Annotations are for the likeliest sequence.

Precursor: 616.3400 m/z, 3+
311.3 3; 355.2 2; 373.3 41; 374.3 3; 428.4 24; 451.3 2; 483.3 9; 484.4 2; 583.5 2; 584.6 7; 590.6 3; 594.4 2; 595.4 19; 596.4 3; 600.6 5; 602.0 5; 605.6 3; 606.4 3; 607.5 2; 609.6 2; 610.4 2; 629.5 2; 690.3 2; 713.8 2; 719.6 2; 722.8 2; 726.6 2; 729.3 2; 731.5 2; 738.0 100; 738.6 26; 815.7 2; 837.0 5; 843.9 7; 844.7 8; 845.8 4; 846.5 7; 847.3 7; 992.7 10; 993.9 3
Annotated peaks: 373.3 = y3+ +PTR; 428.4 = y8++; 606.4 = b3+ +[TMTpro]-TSL; 719.6 = b4+ +L; 992.7 = b7+ +SAD; 738.0 = b12++; 837.0 = b14++ +PT; 355.2 = y3-H2O+; 374.3 = y3+ isotope; 993.9 = b7+ isotope
Best hit: [TMTpro]-TSLLSADGGPRDPTR (confidence 0.90)
PTMs: a TMTpro tag on the N-terminus | Calculated mass: 1845.9869 Da | Share of listed intensity explained: 57% | Backbone bonds with an ion: 5 of 14 | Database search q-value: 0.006 | Organism: Homo sapiens

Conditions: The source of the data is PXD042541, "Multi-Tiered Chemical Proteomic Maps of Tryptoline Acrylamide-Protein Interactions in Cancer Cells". Sample: Homo sapiens. Recorded for this sample: strain: Ramos; material: cells. Digestion: trypsin. The peptide ions were fragmented by CID. Low-resolution MS/MS; allow 0.5 m/z on fragment masses.